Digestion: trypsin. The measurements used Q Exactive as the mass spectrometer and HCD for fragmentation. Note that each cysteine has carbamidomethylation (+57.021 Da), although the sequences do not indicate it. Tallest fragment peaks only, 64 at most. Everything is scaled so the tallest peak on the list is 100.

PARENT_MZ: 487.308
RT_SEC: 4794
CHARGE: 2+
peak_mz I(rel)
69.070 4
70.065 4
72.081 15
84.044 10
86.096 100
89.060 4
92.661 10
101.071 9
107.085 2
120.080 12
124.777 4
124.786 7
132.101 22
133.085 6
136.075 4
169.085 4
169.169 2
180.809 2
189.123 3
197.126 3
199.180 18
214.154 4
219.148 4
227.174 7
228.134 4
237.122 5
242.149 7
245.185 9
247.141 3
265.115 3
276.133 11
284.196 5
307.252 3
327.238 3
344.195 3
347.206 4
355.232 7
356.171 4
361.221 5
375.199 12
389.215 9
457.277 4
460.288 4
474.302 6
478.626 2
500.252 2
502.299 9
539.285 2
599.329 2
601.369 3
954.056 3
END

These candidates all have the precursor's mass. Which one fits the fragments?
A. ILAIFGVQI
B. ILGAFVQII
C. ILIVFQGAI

ILGAFVQII, listed as B.

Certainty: 99%
Matched peaks: immonium V at 72.081 | immonium Q-NH3 at 84.044 | immonium L/I at 86.096 | immonium Q at 101.071 | immonium F at 120.080 | y1 at 132.101 | a2 at 199.180 | internal QI-CO at 214.154 | internal FV-CO at 219.148 | b2 at 227.174 | internal VQ at 228.134 | internal QI at 242.149 | y2 at 245.185 | internal FV at 247.141 | internal GAF at 276.133 | b3 at 284.196 | a4 at 327.238 | b4 at 355.232 | internal FVQ at 375.199 | internal LGAF at 389.215 | a5 at 474.302 | b5 at 502.299 | b6 at 601.369